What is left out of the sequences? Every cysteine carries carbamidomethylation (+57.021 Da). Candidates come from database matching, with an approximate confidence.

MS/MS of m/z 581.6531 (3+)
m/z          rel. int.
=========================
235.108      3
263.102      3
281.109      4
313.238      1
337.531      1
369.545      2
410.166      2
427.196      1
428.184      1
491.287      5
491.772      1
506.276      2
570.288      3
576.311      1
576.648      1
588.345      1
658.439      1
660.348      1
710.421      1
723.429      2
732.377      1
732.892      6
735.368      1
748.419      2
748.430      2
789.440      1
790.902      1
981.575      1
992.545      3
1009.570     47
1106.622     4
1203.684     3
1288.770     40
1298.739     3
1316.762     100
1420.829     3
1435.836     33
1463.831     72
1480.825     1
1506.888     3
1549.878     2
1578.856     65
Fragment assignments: 427.196 [y3], 1009.570 [b9], 1106.622 [b10], 1203.684 [b11], 1316.762 [b12], 1463.831 [b13], 789.440 [b14(2+)], 263.102 [y2-NH3], 748.419 [b7-NH3], 992.545 [b9-NH3], 313.238 [a3], 981.575 [a9], 1288.770 [a12], 1435.836 [a13]
Possible peptides: {"ARLPNGRPFPPLFNF": "strong"}
Monoisotopic mass: 1741.9416 Da
Precursor mass error: -2.4 ppm
Bonds covered: 6 of 14
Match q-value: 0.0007
Measured neutral mass: 1741.937 Da
Specificity: one end was not made by the enzyme
Stretches of unproven order: A1-F9

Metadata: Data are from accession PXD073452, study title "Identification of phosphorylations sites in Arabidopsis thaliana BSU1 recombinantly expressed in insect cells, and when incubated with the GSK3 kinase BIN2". The analysed material came from Arabidopsis thaliana. The study maps in vitro phosphorylation sites of the Arabidopsis phosphatase BSU1 (Kelch domain, phosphatase domain and full-length protein) expressed in baculovirus-infected insect cells. The proteins were analysed alone (control) or after incubation with the GSK3 kinase BIN2 expressed in E. coli, with ATP and MgCl2. Recombinant proteins run on SDS-PAGE, Coomassie-stained bands excised and digested with trypsin or chymotrypsin; nano-LC C18 reversed-phase separation with data-dependent MS/MS on a timsTOF Pro (PASEF) or Orbitrap Fusion (HCD, ion trap MS2). Enzyme: chymotrypsin.